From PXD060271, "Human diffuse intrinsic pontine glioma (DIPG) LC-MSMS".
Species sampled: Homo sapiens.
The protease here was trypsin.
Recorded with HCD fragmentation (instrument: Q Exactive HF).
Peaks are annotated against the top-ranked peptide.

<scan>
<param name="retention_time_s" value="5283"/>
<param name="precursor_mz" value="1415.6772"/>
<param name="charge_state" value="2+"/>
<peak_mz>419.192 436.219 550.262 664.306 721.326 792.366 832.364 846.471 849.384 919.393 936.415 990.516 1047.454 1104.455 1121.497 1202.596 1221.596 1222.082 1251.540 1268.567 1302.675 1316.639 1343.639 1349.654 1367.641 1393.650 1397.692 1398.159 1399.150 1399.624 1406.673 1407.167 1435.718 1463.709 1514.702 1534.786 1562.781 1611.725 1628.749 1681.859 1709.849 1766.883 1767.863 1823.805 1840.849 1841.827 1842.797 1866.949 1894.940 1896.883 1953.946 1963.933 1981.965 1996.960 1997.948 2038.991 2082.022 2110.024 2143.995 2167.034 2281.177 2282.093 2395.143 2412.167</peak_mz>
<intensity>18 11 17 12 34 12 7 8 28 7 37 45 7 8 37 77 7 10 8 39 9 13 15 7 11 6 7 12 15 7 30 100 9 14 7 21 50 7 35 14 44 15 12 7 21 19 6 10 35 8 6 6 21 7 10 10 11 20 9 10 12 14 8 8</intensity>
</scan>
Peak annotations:
* 436.22 = y3
* 550.26 = y4
* 664.31 = y5
* 721.33 = y6
* 792.37 = y7
* 849.38 = y8
* 936.42 = y9
* 1121.50 = y11
* 1268.57 = y12
* 1367.64 = y13
* 1514.70 = y14
* 1628.75 = y15
* 1840.85 = y17
* 2144.00 = y19
* 1221.60 = y22^2
* 1343.64 = y24^2
* 990.52 = b9
* 1202.60 = b11
* 1316.64 = b12
* 1463.71 = b13
* 1562.78 = b14
* 1709.85 = b15
* 1766.88 = b16
* 1894.94 = b17
* 1981.97 = b18
* 2038.99 = b19
* 2110.02 = b20
* 2167.03 = b21
* 2395.14 = b23
* 419.19 = y3-NH3
* 832.36 = y8-NH3
* 919.39 = y9-NH3
* 1047.45 = y10-NH3
* 1251.54 = y12-NH3
* 1611.73 = y15-NH3
* 1823.81 = y17-NH3
* 1963.93 = b18-H2O
* 1435.72 = a13
* 1534.79 = a14
* 1681.86 = a15
* 2082.02 = a20
* 1406.67 = precursor-H2O^2
* 1407.17 = precursor-NH3^2
Peptide call: SGPFGQIFRPDNFVFGQSGAGNNW[Dioxidation]AK
ID confidence: 90%
Mods: dioxidation on W24; Theoretical neutral mass: 2829.3259 Da; Error: +4.9 ppm; Bonds covered: 17 of 25; Precursor neutral mass: 2829.340 Da